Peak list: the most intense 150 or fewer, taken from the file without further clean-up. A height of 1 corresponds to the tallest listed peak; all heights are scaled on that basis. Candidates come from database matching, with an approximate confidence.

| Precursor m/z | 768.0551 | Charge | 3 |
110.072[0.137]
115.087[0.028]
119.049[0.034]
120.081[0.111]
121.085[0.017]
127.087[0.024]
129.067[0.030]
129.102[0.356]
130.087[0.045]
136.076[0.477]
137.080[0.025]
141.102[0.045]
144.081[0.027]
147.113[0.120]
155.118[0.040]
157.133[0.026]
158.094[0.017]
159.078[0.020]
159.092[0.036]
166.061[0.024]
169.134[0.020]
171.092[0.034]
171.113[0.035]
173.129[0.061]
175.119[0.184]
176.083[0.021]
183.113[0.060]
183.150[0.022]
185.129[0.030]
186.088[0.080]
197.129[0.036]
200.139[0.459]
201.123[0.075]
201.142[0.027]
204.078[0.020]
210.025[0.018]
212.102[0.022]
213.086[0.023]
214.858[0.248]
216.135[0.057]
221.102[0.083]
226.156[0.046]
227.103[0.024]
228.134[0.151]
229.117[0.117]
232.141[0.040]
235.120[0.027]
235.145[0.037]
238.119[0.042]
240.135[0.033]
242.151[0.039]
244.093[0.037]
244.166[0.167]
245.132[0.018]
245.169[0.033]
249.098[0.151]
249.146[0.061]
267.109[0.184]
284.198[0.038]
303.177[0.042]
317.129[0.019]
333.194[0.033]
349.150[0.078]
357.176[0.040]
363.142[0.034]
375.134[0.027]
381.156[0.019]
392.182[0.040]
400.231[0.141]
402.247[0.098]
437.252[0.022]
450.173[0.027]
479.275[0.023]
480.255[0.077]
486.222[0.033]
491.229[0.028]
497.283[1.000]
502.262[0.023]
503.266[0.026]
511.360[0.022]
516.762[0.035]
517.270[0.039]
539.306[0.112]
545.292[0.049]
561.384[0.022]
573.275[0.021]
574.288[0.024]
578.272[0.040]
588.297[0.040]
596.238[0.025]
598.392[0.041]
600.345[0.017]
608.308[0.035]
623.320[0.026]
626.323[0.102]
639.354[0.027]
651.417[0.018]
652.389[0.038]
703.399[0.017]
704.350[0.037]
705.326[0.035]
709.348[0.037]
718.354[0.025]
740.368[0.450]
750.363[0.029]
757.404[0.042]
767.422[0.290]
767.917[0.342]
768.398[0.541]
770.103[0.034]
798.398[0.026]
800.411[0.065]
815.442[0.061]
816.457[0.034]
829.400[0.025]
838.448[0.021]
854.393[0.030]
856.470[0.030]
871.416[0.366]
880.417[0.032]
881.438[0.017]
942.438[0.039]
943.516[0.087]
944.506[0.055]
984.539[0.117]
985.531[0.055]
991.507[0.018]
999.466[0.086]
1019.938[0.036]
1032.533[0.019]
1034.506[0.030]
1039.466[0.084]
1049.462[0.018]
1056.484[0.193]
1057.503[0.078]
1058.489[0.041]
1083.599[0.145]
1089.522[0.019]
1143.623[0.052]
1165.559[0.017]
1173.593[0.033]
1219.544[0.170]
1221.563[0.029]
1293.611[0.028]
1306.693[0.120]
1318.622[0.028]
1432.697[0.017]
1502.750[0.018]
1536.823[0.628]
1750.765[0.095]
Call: NIEESKVALVYGQMNEPPGAR
Confidence: very strong, 99%
Theoretical neutral mass: 2301.1423 Da; Cleavages seen: 15 of 20; Order taken from the database: N1-I2, S5-V7, A8-L9, G19-A20
Ion assignments:
y5+	497.283
imm(Y)	136.076
a2+	200.139
y7+	740.368
y8+	871.416
y10+	1056.484
y1+	175.119
y11+	1219.544
b2+	228.134
b10+	1083.599
y4+	400.231
b9+	984.539
y6+	626.323
y9+	999.466
y10-NH3+	1039.466
internal GQ	186.088
internal YGQ	349.150
y5-NH3+	480.255
b7+	800.411
y5++	249.146
internal SK	216.135
y3+	303.177
b3+	357.176
internal VAL	284.198
internal NE	244.093
y6-H2O+	608.308
internal VA	171.113
b4+	486.222
y8-NH3+	854.393
internal AL	185.129
internal GA	129.067
y9-H2O++	491.229
y12+	1318.622
internal MNE	375.134
a2+ isotope	201.142
internal AL-CO	157.133
imm(Y) isotope	137.080
internal EP	227.103
internal GQM	317.129
y14+	1502.750
y1-NH3+	158.094

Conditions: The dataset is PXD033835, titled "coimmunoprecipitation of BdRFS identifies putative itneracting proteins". Organism(s): Brachypodium distachyon. The sample: material: leaf; health: healthy; extract: co-immunoprecipitation eluate, in-gel trypsin digest. The enzyme used for digestion was trypsin. Spectrometer: Q Exactive HF. These are deconvoluted peaks, so an ion of higher charge, the precursor included, can appear at its 1+ m/z.